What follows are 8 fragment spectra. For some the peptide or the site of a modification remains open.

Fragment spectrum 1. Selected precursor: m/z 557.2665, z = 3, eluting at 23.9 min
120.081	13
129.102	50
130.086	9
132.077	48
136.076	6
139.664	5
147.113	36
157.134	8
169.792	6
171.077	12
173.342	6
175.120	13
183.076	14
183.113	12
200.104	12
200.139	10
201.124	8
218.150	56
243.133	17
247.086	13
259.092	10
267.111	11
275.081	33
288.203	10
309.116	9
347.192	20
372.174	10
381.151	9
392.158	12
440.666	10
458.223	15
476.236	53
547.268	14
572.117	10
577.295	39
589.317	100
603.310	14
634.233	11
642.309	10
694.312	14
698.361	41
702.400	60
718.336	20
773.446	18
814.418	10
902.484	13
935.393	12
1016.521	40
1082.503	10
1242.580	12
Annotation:
ion	m/z
y(1) +K	147.113
y(2) +A	218.150
y(3) +E	347.192
y(4) +E	476.236
y(5) +L	589.317
y(6) +L	702.400
y(7) +A	773.446
y(8) +E	902.484
y(9) +N	1016.521
y(10)^2 +H	577.295
y(12)^2 +IE	698.361
b(2) +NC[Carbamidomethyl]	275.081
y(1)-H2O	129.102
y(1)-NH3	130.086
y(2)-H2O	200.139
y(2)-NH3	201.124
y(4)-H2O	458.223
b(7)-NH3^2	440.666
a(2)	247.086
internal-IE	243.133
internal-EE	259.092
internal-EH	267.111
internal-LEE	372.174
internal-EHN	381.151
Best candidate: NC[Carbamidomethyl]IEHNEALLEEAK
P(correct): 99%
PTMs: carbamidomethylation on C2
Error: -0.0 ppm
Intensity explained: 68%

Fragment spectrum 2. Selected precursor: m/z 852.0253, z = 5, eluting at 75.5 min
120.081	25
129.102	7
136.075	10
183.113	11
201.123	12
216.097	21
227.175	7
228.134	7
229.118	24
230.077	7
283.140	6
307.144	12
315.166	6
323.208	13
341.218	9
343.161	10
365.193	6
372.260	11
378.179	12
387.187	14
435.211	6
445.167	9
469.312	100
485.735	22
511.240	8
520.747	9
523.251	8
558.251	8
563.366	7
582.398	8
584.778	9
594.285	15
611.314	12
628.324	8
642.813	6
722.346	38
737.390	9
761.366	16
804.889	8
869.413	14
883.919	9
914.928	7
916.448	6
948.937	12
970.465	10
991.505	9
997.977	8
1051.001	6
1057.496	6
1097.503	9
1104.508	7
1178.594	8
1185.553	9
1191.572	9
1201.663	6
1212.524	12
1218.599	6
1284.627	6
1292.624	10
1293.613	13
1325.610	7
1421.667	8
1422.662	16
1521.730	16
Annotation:
ion	m/z
y(2) +C[Carbamidomethyl]K	307.144
y(3) +A	378.179
y(5) +HI	628.324
y(9)	1097.503
y(10) +D	1212.524
y(11) +I	1325.610
y(13) +PV	1521.730
y(13)^2	761.366
y(14)^2 +S	804.889
y(16)^2 +GY	914.928
y(22)^2	1191.572
y(27)^3	991.505
b(5)	523.251
b(6) +A	594.285
b(7) +Q	722.346
b(8) +F	869.413
b(9) +T	970.465
b(10) +S	1057.496
b(11) +Q	1185.553
b(12) +V	1284.627
y(1)-H2O	129.102
internal-SAG	216.097
internal-PGQ	283.140
internal-SQV	315.166
internal-QVI	341.218
internal-LNH	365.193
imm(F)	120.081
imm(Y)	136.075
Best candidate: PPQEAAQFTSQVIILNHPGQISAGYSPVIDC[Carbamidomethyl]HTAHIAC[Carbamidomethyl]K
P(correct): 90%
PTMs: carbamidomethylation on C31 and carbamidomethylation on C38
Error: -1.0 ppm
Intensity explained: 42%

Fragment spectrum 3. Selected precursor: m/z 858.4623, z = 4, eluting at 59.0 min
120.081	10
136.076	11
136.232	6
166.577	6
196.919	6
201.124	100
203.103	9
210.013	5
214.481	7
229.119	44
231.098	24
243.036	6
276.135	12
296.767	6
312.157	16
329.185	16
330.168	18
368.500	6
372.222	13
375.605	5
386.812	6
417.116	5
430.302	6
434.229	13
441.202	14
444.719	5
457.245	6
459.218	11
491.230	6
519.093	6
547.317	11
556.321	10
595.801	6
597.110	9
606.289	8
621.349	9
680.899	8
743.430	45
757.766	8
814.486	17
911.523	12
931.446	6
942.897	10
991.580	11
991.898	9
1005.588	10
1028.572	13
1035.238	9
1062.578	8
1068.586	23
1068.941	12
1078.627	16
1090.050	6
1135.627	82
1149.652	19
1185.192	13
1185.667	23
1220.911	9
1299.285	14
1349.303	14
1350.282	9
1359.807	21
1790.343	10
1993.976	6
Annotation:
ion	m/z
y(4)	434.229
y(5) +I	547.317
y(7) +PV	743.430
y(7)^2	372.222
y(8) +A	814.486
y(18)^2	1005.588
y(20)^2 +PY	1135.627
b(2) +DL	229.119
b(3) +T	330.168
b(4) +E	459.218
b(5) +F	606.289
y(3)-H2O	329.185
b(3)-H2O	312.157
b(4)-H2O	441.202
a(2)	201.124
internal-TE-CO	203.103
internal-TE	231.098
internal-FQ	276.135
internal-QTNL	457.245
internal-FQTN	491.230
imm(F)	120.081
imm(Y)	136.076
Best candidate: DLTEFQTNLVPYPRIHFPLATYAPVISAEK
P(correct): 60%

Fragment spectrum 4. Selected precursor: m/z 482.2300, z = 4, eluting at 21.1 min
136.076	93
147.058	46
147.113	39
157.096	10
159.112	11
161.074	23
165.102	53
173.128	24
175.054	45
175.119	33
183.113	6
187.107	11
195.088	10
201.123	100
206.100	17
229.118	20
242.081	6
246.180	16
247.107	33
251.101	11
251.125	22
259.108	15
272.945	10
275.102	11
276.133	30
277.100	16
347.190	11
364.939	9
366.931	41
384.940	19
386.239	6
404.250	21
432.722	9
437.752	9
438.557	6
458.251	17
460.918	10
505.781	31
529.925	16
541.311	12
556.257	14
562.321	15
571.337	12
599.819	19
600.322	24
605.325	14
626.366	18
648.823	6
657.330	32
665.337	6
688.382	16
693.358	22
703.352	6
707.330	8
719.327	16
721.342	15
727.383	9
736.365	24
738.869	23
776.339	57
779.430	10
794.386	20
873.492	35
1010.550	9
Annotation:
ion	m/z
y(1) +K	147.113
y(2) +V	246.180
y(4) +GT	404.250
y(5) +H	541.311
y(6) +F	688.382
y(8) +GK	873.492
y(9) +H	1010.550
y(9)^2	505.781
y(11)^2 +ST	599.819
y(12)^2 +D	657.330
y(12)^3	438.557
y(13)^2 +Y	738.869
b(1) +[Carbamyl]-M	175.054
y(4)-H2O	386.239
y(12)-NH3^2	648.823
y(14)-NH3^2	794.386
a(1)	147.058
imm(Y)	136.076
y(11)^2+i	600.322
Best candidate: [Carbamyl]-MFQYDSTHGKFHGTVK
P(correct): 99%
PTMs: carbamylation on the N-terminus
Error: +1.0 ppm
Intensity explained: 37%

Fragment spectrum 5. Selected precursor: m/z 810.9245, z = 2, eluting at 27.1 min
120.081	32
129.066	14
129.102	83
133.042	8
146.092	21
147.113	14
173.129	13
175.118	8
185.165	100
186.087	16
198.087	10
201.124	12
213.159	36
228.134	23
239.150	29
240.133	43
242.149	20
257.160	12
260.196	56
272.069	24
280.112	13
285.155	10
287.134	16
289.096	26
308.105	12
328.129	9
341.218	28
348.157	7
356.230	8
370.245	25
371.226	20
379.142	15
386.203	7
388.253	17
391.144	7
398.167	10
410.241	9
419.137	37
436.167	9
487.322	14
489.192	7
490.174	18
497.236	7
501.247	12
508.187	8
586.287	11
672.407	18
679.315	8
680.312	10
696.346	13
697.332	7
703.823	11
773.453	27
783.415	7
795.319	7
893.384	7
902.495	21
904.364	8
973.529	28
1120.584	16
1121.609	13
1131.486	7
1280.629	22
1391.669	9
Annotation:
ion	m/z
y(2) +KI	260.196
y(3) +Q	388.253
y(4) +V	487.322
y(6) +GQ	672.407
y(7) +T	773.453
y(8) +E	902.495
y(9) +A	973.529
y(10) +F	1120.584
y(11) +C[Carbamidomethyl]	1280.629
b(2) +VI	213.159
b(3) +Q	341.218
b(4) +C[Carbamidomethyl]	501.247
y(3)-H2O	370.245
y(3)-NH3	371.226
y(12)-NH3	1391.669
a(2)	185.165
internal-GQV	285.155
internal-TGQ	287.134
internal-FAE	348.157
internal-VQK	356.230
internal-C[Carbamidomethyl]FA	379.142
internal-TGQV	386.203
internal-QC[Carbamidomethyl]F	436.167
internal-C[Carbamidomethyl]FAE	508.187
imm(F)	120.081
imm(C(cam))	133.042
Best candidate: VIQC[Carbamidomethyl]FAETGQVQKI
P(correct): 99%
PTMs: carbamidomethylation on C4
Error: +0.2 ppm
Intensity explained: 48%

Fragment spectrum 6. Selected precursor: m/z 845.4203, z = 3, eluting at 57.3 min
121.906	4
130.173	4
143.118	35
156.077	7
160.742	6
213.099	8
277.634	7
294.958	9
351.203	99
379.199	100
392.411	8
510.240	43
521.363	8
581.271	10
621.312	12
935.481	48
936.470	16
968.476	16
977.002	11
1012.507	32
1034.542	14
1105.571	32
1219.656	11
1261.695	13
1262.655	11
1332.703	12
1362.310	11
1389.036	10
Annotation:
ion	m/z
y(1) +H	156.077
y(2) +G	213.099
y(6)	621.312
y(10)	935.481
y(11) +V	1034.542
y(12) +A	1105.571
y(15) +AGV	1332.703
b(4)-H2O	379.199
b(5)-H2O	510.240
b(6)-H2O	581.271
Best candidate: Q[Deamidated]PGLMAQMATTAAGVAVGSAVGHTLGH
P(correct): 85%
PTMs: deamidation on Q1
Error: -1.0 ppm
Intensity explained: 48%

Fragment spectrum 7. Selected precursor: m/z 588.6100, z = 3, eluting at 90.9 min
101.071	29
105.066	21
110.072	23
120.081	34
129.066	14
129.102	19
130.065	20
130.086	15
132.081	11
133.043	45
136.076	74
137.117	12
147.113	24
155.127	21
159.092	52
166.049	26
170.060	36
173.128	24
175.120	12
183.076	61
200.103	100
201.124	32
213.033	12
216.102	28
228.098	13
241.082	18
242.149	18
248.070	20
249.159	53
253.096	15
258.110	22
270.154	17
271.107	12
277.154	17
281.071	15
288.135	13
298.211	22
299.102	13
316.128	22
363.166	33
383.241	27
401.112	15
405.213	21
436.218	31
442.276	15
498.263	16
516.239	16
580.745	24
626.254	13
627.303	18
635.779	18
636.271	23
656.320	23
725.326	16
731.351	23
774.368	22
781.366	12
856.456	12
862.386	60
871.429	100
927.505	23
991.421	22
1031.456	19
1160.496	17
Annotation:
ion	m/z
y(1) +K	147.113
y(3) +HV	383.241
y(4) +D	498.263
y(5) +E	627.303
y(6) +F	774.368
y(7) +P	871.429
y(7)^2	436.218
y(8) +C[Carbamidomethyl]	1031.456
y(8)^2	516.239
y(9) +Q[Deamidated]	1160.496
y(9)^2	580.745
b(2) +AQ	200.103
b(3) +Y	363.166
y(1)-H2O	129.102
y(1)-NH3	130.086
y(10)-H2O^2	635.779
y(10)-NH3^2	636.271
b(2)-NH3	183.076
internal-LQ	242.149
internal-YL-CO	249.159
internal-QQ[Deamidated]	258.110
internal-YL	277.154
internal-QYL	405.213
internal-PFEDH	626.254
internal-PFEDHV	725.326
imm(Q)	101.071
imm(H)	110.072
imm(F)	120.081
imm(C(cam))	133.043
imm(Y)	136.076
Best candidate: AQYLQQ[Deamidated]C[Carbamidomethyl]PFEDHVK
P(correct): 90%
PTMs: deamidation on Q6 and carbamidomethylation on C7
Error: +5.5 ppm
Intensity explained: 57%

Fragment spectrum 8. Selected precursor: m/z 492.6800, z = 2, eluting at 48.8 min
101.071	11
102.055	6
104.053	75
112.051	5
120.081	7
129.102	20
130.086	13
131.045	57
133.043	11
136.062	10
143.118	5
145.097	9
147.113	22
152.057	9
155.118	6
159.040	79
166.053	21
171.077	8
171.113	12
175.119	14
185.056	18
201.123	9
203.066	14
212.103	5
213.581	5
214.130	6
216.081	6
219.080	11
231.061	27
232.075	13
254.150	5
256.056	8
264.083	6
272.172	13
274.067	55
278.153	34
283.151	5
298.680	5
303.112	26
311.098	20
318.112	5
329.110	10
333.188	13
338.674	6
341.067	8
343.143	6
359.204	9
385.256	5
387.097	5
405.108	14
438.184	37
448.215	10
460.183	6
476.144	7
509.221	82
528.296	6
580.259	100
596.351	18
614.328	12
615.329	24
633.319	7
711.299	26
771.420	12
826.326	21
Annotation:
ion	m/z
y(1) +K	147.113
y(2) +M	278.153
y(3) +C[Carbamidomethyl]	438.184
y(4) +A	509.221
y(5) +A	580.259
y(6) +M	711.299
y(7) +D	826.326
b(1) +[Carbamyl]-D	159.040
b(2) +D	274.067
b(3) +M	405.108
b(4) +A	476.144
y(1)-H2O	129.102
y(1)-NH3	130.086
b(2)-H2O	256.056
b(3)-H2O	387.097
a(1)	131.045
internal-AC[Carbamidomethyl]	232.075
internal-AAC[Carbamidomethyl]	303.112
internal-DMA	318.112
imm(M)	104.053
imm(C(cam))	133.043
Best candidate: [Carbamyl]-DDMAAC[Carbamidomethyl]MK
P(correct): 99%
PTMs: carbamylation on the N-terminus and carbamidomethylation on C6
Error: -5.7 ppm
Intensity explained: 62%

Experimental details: Material from Homo sapiens was analysed. Fragmentation used: HCD.